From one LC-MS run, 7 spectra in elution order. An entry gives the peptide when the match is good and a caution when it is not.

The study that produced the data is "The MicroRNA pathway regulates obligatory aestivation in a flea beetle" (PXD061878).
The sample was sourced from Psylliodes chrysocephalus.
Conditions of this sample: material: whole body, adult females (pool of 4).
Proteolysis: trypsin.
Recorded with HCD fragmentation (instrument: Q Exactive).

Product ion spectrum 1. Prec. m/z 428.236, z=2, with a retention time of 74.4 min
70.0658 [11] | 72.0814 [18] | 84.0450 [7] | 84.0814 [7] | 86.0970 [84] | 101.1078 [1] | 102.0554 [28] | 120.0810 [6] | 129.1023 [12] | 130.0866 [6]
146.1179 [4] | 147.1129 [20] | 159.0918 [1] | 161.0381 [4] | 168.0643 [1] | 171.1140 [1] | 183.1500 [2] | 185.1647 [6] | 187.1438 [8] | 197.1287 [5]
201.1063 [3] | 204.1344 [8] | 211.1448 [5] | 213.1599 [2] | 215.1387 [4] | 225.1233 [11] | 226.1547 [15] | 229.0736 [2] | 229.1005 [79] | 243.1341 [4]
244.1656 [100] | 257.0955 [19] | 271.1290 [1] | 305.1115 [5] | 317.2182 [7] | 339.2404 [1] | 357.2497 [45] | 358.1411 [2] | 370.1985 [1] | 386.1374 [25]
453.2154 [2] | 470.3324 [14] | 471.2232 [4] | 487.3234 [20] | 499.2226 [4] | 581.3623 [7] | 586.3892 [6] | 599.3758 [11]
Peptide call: C[Pyro-carbamidomethyl]LEILPK - 75%; else anything else - 25%
Neutral mass: 854.457 Da
Explained peaks:
70.0658 [11] immonium P | 72.0814 [18] ? | 84.0450 [7] immonium E-H2O | 84.0814 [7] immonium K-NH3 | 86.0970 [84] immonium L/I | 101.1078 [1] immonium K | 102.0554 [28] immonium E | 120.0810 [6] ? | 129.1023 [12] y1-H2O+ | 130.0866 [6] y1-NH3+
146.1179 [4] ? | 147.1129 [20] y1+ | 159.0918 [1] ? | 161.0381 [4] ? | 168.0643 [1] ? | 171.1140 [1] ? | 183.1500 [2] int LP-CO | 185.1647 [6] ? | 187.1438 [8] ? | 197.1287 [5] ?
201.1063 [3] ? | 204.1344 [8] ? | 211.1448 [5] int LP | 213.1599 [2] ? | 215.1387 [4] int LE-CO | 225.1233 [11] int LE-H2O | 226.1547 [15] y2-H2O+ | 229.0736 [2] ? | 229.1005 [79] a2+ | 243.1341 [4] int LE
244.1656 [100] y2+ | 257.0955 [19] b2+ | 271.1290 [1] ? | 305.1115 [5] ? | 317.2182 [7] ? | 339.2404 [1] y3-H2O+ | 357.2497 [45] y3+ | 358.1411 [2] a3+ | 370.1985 [1] ? | 386.1374 [25] b3+
453.2154 [2] ? | 470.3324 [14] y4+ | 471.2232 [4] ? | 487.3234 [20] ? | 499.2226 [4] b4+ | 581.3623 [7] y5-H2O+ | 586.3892 [6] ? | 599.3758 [11] y5+

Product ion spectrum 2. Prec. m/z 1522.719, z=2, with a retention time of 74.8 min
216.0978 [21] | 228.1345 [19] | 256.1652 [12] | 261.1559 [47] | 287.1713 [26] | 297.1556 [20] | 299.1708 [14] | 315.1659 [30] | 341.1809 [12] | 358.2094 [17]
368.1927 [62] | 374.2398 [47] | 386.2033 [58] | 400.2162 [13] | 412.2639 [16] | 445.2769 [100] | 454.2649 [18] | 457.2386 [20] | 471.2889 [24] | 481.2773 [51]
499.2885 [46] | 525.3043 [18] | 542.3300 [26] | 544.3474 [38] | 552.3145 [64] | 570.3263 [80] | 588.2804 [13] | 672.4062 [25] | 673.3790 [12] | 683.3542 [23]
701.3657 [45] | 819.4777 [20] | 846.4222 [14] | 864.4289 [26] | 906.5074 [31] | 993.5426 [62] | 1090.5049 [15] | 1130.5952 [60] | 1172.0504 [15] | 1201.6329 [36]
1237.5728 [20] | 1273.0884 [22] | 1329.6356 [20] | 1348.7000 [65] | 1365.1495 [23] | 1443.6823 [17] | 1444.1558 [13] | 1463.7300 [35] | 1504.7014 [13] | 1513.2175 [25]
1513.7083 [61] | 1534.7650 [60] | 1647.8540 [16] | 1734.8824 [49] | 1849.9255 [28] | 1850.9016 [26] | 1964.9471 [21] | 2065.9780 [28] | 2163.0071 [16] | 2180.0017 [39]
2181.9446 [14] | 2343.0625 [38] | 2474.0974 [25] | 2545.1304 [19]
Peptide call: SAGVALAMYNTDDSIADFAHSSFQVALNK via the M+1 peak - 90%
Molecular formula: C133H203N35O45S
Theoretical neutral mass: 3042.4393 Da
Neutral mass: 3043.423 Da (M+1 peak)
Explained peaks:
216.0978 [21] b3+ | 228.1345 [19] int QV | 256.1652 [12] int ALA | 261.1559 [47] y2+ | 287.1713 [26] a4+ | 297.1556 [20] b4-H2O+ | 299.1708 [14] int QVA | 315.1659 [30] b4+ | 341.1809 [12] ? | 358.2094 [17] a5+
368.1927 [62] b5-H2O+ | 374.2398 [47] y3+ | 386.2033 [58] b5+ | 400.2162 [13] ? | 412.2639 [16] ? | 445.2769 [100] y4+ | 454.2649 [18] ? | 457.2386 [20] ? | 471.2889 [24] ? | 481.2773 [51] b6-H2O+
499.2885 [46] b6+ | 525.3043 [18] ? | 542.3300 [26] a7+ | 544.3474 [38] y5+ | 552.3145 [64] b7-H2O+ | 570.3263 [80] b7+ | 588.2804 [13] ? | 672.4062 [25] y6+ | 673.3790 [12] ? | 683.3542 [23] b8-H2O+
701.3657 [45] b8+ | 819.4777 [20] y7+ | 846.4222 [14] b9-H2O+ | 864.4289 [26] b9+ | 906.5074 [31] y8+ | 993.5426 [62] y9+ | 1090.5049 [15] y20++ | 1130.5952 [60] y10+ | 1172.0504 [15] y21++ | 1201.6329 [36] y11+
1237.5728 [20] y22++ | 1273.0884 [22] y23++ | 1329.6356 [20] y24++ | 1348.7000 [65] y12+ | 1365.1495 [23] y25++ | 1443.6823 [17] ? | 1444.1558 [13] ? | 1463.7300 [35] y13+ | 1504.7014 [13] ? | 1513.2175 [25] parent-H2O++
1513.7083 [61] parent-NH3++ | 1534.7650 [60] y14+ | 1647.8540 [16] y15+ | 1734.8824 [49] y16+ | 1849.9255 [28] y17+ | 1850.9016 [26] ? | 1964.9471 [21] y18+ | 2065.9780 [28] y19+ | 2163.0071 [16] y20-NH3+ | 2180.0017 [39] y20+
2181.9446 [14] ? | 2343.0625 [38] y21+ | 2474.0974 [25] ? | 2545.1304 [19] ?

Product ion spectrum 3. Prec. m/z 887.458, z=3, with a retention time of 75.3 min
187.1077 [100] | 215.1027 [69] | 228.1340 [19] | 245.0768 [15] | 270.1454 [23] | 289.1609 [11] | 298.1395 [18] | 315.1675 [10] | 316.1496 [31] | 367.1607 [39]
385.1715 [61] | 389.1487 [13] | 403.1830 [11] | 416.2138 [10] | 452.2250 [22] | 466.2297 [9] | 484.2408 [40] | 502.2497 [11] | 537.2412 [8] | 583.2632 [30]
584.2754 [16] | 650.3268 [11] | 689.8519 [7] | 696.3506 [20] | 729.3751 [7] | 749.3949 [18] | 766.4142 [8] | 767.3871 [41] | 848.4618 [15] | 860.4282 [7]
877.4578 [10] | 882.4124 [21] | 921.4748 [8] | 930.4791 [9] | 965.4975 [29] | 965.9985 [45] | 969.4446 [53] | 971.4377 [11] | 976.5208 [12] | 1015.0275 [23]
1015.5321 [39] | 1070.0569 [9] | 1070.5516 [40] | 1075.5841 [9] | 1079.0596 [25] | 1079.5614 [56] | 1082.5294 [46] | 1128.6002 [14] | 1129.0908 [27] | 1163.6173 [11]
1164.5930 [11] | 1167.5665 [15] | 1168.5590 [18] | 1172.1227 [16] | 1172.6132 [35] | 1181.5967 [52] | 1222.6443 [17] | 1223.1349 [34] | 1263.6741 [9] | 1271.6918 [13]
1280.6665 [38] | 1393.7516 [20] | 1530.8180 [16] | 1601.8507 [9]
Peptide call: DVTSVQVAQEAHLVVLSDALMYNR via the M+2 peak - 99%
Molecular formula: C115H188N32O38S
Theoretical neutral mass: 2657.3483 Da
Neutral mass: 2659.352 Da (M+2 peak)
Explained peaks:
187.1077 [100] a2+ | 215.1027 [69] b2+ | 228.1340 [19] int VQ | 245.0768 [15] ? | 270.1454 [23] ? | 289.1609 [11] y2+ | 298.1395 [18] b3-H2O+ | 315.1675 [10] int SVQ | 316.1496 [31] b3+ | 367.1607 [39] ?
385.1715 [61] b4-H2O+ | 389.1487 [13] ? | 403.1830 [11] b4+ | 416.2138 [10] int TSVQ | 452.2250 [22] y3+ | 466.2297 [9] ? | 484.2408 [40] b5-H2O+ | 502.2497 [11] b5+ | 537.2412 [8] ? | 583.2632 [30] y4+
584.2754 [16] ? | 650.3268 [11] ? | 689.8519 [7] b13++ | 696.3506 [20] y5+ | 729.3751 [7] b7+ | 749.3949 [18] ? | 766.4142 [8] ? | 767.3871 [41] y6+ | 848.4618 [15] ? | 860.4282 [7] ?
877.4578 [10] ? | 882.4124 [21] y7+ | 921.4748 [8] ? | 930.4791 [9] ? | 965.4975 [29] y17++ | 965.9985 [45] y17++ iso1 | 969.4446 [53] y8+ | 971.4377 [11] ? | 976.5208 [12] ? | 1015.0275 [23] y18++
1015.5321 [39] y18++ iso1 | 1070.0569 [9] y19-H2O++ | 1070.5516 [40] y19-NH3++ | 1075.5841 [9] ? | 1079.0596 [25] y19++ | 1079.5614 [56] y19++ iso1 | 1082.5294 [46] y9+ | 1128.6002 [14] y20++ | 1129.0908 [27] ? | 1163.6173 [11] ?
1164.5930 [11] ? | 1167.5665 [15] ? | 1168.5590 [18] ? | 1172.1227 [16] ? | 1172.6132 [35] ? | 1181.5967 [52] y10+ | 1222.6443 [17] y22++ | 1223.1349 [34] ? | 1263.6741 [9] ? | 1271.6918 [13] ?
1280.6665 [38] y11+ | 1393.7516 [20] y12+ | 1530.8180 [16] y13+ | 1601.8507 [9] y14+

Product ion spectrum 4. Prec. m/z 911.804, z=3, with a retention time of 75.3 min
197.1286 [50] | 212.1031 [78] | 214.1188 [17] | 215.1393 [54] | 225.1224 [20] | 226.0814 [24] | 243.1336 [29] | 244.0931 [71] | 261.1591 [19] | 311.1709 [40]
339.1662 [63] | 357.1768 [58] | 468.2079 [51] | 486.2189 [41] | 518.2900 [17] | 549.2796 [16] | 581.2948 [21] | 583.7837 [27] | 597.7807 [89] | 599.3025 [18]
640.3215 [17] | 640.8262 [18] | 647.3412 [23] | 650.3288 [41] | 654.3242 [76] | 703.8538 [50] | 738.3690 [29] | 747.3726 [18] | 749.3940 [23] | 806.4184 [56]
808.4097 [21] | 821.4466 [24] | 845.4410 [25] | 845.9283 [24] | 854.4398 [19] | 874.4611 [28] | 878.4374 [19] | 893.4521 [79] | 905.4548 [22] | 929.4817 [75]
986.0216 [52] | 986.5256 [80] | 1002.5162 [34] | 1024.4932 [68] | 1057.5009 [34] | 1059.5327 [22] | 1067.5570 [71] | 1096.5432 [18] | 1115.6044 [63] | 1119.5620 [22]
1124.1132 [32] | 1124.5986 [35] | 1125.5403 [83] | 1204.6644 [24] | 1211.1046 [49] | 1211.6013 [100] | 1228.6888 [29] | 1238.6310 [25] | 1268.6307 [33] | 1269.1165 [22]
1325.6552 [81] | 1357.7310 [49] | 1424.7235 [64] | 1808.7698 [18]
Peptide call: ELNELYLSENGIEIIQNLEENKK via the M+1 peak - 99%
Molecular formula: C119H194N30O43
Theoretical neutral mass: 2731.3916 Da
Neutral mass: 2732.390 Da (M+1 peak)
Explained peaks:
197.1286 [50] ? | 212.1031 [78] ? | 214.1188 [17] ? | 215.1393 [54] a2+ | 225.1224 [20] b2-H2O+ | 226.0814 [24] ? | 243.1336 [29] b2+ | 244.0931 [71] ? | 261.1591 [19] ? | 311.1709 [40] ?
339.1662 [63] b3-H2O+ | 357.1768 [58] b3+ | 468.2079 [51] b4-H2O+ | 486.2189 [41] b4+ | 518.2900 [17] y4+ | 549.2796 [16] ? | 581.2948 [21] b5-H2O+ | 583.7837 [27] ? | 597.7807 [89] ? | 599.3025 [18] b5+
640.3215 [17] ? | 640.8262 [18] ? | 647.3412 [23] y5+ | 650.3288 [41] ? | 654.3242 [76] ? | 703.8538 [50] ? | 738.3690 [29] ? | 747.3726 [18] ? | 749.3940 [23] ? | 806.4184 [56] ?
808.4097 [21] ? | 821.4466 [24] y14++ | 845.4410 [25] ? | 845.9283 [24] ? | 854.4398 [19] ? | 874.4611 [28] y7+ | 878.4374 [19] ? | 893.4521 [79] ? | 905.4548 [22] ? | 929.4817 [75] y16++
986.0216 [52] y17++ | 986.5256 [80] y17++ iso1 | 1002.5162 [34] y8+ | 1024.4932 [68] ? | 1057.5009 [34] ? | 1059.5327 [22] ? | 1067.5570 [71] y18++ | 1096.5432 [18] ? | 1115.6044 [63] y9+ | 1119.5620 [22] ?
1124.1132 [32] ? | 1124.5986 [35] ? | 1125.5403 [83] ? | 1204.6644 [24] ? | 1211.1046 [49] ? | 1211.6013 [100] ? | 1228.6888 [29] y10+ | 1238.6310 [25] ? | 1268.6307 [33] ? | 1269.1165 [22] ?
1325.6552 [81] ? | 1357.7310 [49] y11+ | 1424.7235 [64] ? | 1808.7698 [18] ?

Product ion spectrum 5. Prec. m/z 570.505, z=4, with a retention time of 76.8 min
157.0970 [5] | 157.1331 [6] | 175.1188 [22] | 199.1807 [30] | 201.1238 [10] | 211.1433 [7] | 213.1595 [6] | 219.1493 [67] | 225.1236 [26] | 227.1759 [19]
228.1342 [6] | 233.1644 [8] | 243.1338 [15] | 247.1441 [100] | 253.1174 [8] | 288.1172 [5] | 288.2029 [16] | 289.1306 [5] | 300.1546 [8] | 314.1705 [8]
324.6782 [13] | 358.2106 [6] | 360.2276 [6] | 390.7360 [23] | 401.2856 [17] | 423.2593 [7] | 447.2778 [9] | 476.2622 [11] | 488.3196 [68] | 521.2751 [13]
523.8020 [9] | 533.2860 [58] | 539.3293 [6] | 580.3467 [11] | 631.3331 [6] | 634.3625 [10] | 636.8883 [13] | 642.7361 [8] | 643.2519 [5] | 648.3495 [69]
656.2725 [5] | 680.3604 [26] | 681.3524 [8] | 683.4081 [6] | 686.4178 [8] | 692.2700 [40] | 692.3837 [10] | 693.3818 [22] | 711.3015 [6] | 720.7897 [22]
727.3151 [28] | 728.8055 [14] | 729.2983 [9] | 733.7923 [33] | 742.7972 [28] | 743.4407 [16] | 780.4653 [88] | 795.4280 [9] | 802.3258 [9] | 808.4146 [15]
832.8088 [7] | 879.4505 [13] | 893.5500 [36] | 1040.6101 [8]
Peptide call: VGEC[Carbamidomethyl]VEAIDLGSDTFC[Carbamidomethyl]SLIR with a calcium ion in place of two protons (+37.947 Da) (unlocalised) - 40%; else anything else - 60%
Neutral mass: 2277.991 Da
Explained peaks:
157.0970 [5] b2+ | 157.1331 [6] ? | 175.1188 [22] y1+ | 199.1807 [30] ? | 201.1238 [10] ? | 211.1433 [7] ? | 213.1595 [6] ? | 219.1493 [67] ? | 225.1236 [26] ? | 227.1759 [19] ?
228.1342 [6] ? | 233.1644 [8] ? | 243.1338 [15] ? | 247.1441 [100] ? | 253.1174 [8] ? | 288.1172 [5] ? | 288.2029 [16] y2+ | 289.1306 [5] ? | 300.1546 [8] int VEA | 314.1705 [8] int EAI
324.6782 [13] y5++ | 358.2106 [6] ? | 360.2276 [6] ? | 390.7360 [23] ? | 401.2856 [17] y3+ | 423.2593 [7] ? | 447.2778 [9] ? | 476.2622 [11] ? | 488.3196 [68] y4+ | 521.2751 [13] ?
523.8020 [9] ? | 533.2860 [58] ? | 539.3293 [6] ? | 580.3467 [11] ? | 631.3331 [6] ? | 634.3625 [10] ? | 636.8883 [13] ? | 642.7361 [8] ? | 643.2519 [5] ? | 648.3495 [69] y5+
656.2725 [5] b6-H2O+ | 680.3604 [26] ? | 681.3524 [8] ? | 683.4081 [6] ? | 686.4178 [8] ? | 692.2700 [40] ? | 692.3837 [10] ? | 693.3818 [22] ? | 711.3015 [6] y12++ | 720.7897 [22] ?
727.3151 [28] ? | 728.8055 [14] ? | 729.2983 [9] ? | 733.7923 [33] ? | 742.7972 [28] ? | 743.4407 [16] ? | 780.4653 [88] ? | 795.4280 [9] ? | 802.3258 [9] ? | 808.4146 [15] ?
832.8088 [7] ? | 879.4505 [13] ? | 893.5500 [36] ? | 1040.6101 [8] ?

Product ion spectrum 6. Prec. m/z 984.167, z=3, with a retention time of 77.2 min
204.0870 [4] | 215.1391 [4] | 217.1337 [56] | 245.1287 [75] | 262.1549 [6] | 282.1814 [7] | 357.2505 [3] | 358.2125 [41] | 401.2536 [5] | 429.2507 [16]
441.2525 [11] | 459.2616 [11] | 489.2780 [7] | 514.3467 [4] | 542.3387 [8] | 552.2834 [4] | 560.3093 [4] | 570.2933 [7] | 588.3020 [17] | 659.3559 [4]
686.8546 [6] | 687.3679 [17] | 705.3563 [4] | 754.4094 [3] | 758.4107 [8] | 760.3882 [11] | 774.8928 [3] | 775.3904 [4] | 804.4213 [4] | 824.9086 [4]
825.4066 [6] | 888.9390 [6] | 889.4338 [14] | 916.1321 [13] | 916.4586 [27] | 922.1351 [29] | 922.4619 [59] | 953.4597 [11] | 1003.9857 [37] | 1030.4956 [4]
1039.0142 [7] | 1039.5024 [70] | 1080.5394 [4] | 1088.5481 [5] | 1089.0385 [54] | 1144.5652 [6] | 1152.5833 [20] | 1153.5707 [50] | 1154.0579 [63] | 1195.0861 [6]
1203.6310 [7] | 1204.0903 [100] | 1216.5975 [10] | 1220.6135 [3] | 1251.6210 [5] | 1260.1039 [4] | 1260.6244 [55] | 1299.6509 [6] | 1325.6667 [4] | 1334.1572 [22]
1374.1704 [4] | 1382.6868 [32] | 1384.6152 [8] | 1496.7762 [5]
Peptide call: ALPFLTEVATQQ[Deamidated]EFRPWEVSELSNR via the M+2 peak - 55%; else ALPFLTEVATQ[Deamidated]QEFRPWEVSELSNR via the M+2 peak - 35%
Neutral mass: 2949.479 Da (M+2 peak)
Explained peaks (top candidate):
204.0870 [4] ? | 215.1391 [4] int LT | 217.1337 [56] int PF-CO | 245.1287 [75] int PF | 262.1549 [6] ? | 282.1814 [7] b3+ | 357.2505 [3] ? | 358.2125 [41] int LPF | 401.2536 [5] a4+ | 429.2507 [16] b4+
441.2525 [11] ? | 459.2616 [11] int PFLT | 489.2780 [7] y4+ | 514.3467 [4] ? | 542.3387 [8] b5+ | 552.2834 [4] ? | 560.3093 [4] ? | 570.2933 [7] ? | 588.3020 [17] int PFLTE | 659.3559 [4] ?
686.8546 [6] y11++ | 687.3679 [17] int PFLTEV | 705.3563 [4] y6+ | 754.4094 [3] b7-H2O+ | 758.4107 [8] ? | 760.3882 [11] y12++ | 774.8928 [3] ? | 775.3904 [4] ? | 804.4213 [4] y7+ | 824.9086 [4] y13++
825.4066 [6] y13++ iso1 | 888.9390 [6] ? | 889.4338 [14] y14++ | 916.1321 [13] ? | 916.4586 [27] ? | 922.1351 [29] ? | 922.4619 [59] ? | 953.4597 [11] y15++ | 1003.9857 [37] y16++ | 1030.4956 [4] y17-H2O++
1039.0142 [7] ? | 1039.5024 [70] y17++ | 1080.5394 [4] ? | 1088.5481 [5] ? | 1089.0385 [54] y18++ | 1144.5652 [6] ? | 1152.5833 [20] ? | 1153.5707 [50] ? | 1154.0579 [63] ? | 1195.0861 [6] y20-H2O++
1203.6310 [7] ? | 1204.0903 [100] y20++ | 1216.5975 [10] y10+ | 1220.6135 [3] ? | 1251.6210 [5] y21-H2O++ | 1260.1039 [4] ? | 1260.6244 [55] y21++ | 1299.6509 [6] ? | 1325.6667 [4] ? | 1334.1572 [22] y22++
1374.1704 [4] y23-NH3++ | 1382.6868 [32] y23++ | 1384.6152 [8] ? | 1496.7762 [5] ?

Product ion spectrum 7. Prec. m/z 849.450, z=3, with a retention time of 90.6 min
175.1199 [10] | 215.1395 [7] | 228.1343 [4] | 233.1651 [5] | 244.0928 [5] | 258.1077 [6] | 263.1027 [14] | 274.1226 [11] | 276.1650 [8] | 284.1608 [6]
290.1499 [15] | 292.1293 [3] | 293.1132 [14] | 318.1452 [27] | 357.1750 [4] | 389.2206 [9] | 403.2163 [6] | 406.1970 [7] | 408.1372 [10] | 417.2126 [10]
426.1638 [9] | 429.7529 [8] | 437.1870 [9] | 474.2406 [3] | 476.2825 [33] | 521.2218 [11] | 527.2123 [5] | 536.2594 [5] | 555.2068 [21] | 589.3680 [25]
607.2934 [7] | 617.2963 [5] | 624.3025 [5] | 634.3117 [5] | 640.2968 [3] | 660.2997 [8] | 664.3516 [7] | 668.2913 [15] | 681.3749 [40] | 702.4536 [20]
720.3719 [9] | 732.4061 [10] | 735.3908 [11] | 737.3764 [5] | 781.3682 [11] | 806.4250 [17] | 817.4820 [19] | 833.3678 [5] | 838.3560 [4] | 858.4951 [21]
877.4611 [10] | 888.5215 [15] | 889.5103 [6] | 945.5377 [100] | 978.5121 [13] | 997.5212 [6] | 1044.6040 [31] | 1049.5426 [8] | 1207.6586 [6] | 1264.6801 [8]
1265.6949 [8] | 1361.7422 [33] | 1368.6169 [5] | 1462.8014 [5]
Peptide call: FDYEILSTLTPGYVGADLISLTR via the M+2 peak - 99%
Molecular formula: C117H182N26O37
Theoretical neutral mass: 2543.3159 Da
Neutral mass: 2545.328 Da (M+2 peak)
Explained peaks:
175.1199 [10] y1+ | 215.1395 [7] int TL | 228.1343 [4] int VGA | 233.1651 [5] ? | 244.0928 [5] int GAD | 258.1077 [6] ? | 263.1027 [14] b2+ | 274.1226 [11] ? | 276.1650 [8] y2+ | 284.1608 [6] ?
290.1499 [15] ? | 292.1293 [3] ? | 293.1132 [14] int YE | 318.1452 [27] int PGY | 357.1750 [4] int GADL | 389.2206 [9] ? | 403.2163 [6] int STLT | 406.1970 [7] int YEI | 408.1372 [10] int DYE | 417.2126 [10] int PGYV
426.1638 [9] b3+ | 429.7529 [8] ? | 437.1870 [9] ? | 474.2406 [3] ? | 476.2825 [33] y4+ | 521.2218 [11] int DYEI | 527.2123 [5] a4+ | 536.2594 [5] ? | 555.2068 [21] b4+ | 589.3680 [25] y5+
607.2934 [7] ? | 617.2963 [5] ? | 624.3025 [5] ? | 634.3117 [5] ? | 640.2968 [3] a5+ | 660.2997 [8] ? | 664.3516 [7] ? | 668.2913 [15] b5+ | 681.3749 [40] y13++ | 702.4536 [20] y6+
720.3719 [9] ? | 732.4061 [10] ? | 735.3908 [11] ? | 737.3764 [5] ? | 781.3682 [11] b6+ | 806.4250 [17] ? | 817.4820 [19] y7+ | 833.3678 [5] ? | 838.3560 [4] ? | 858.4951 [21] ?
877.4611 [10] ? | 888.5215 [15] y8+ | 889.5103 [6] ? | 945.5377 [100] y9+ | 978.5121 [13] ? | 997.5212 [6] ? | 1044.6040 [31] y10+ | 1049.5426 [8] ? | 1207.6586 [6] y11+ | 1264.6801 [8] y12+
1265.6949 [8] ? | 1361.7422 [33] y13+ | 1368.6169 [5] ? | 1462.8014 [5] y14+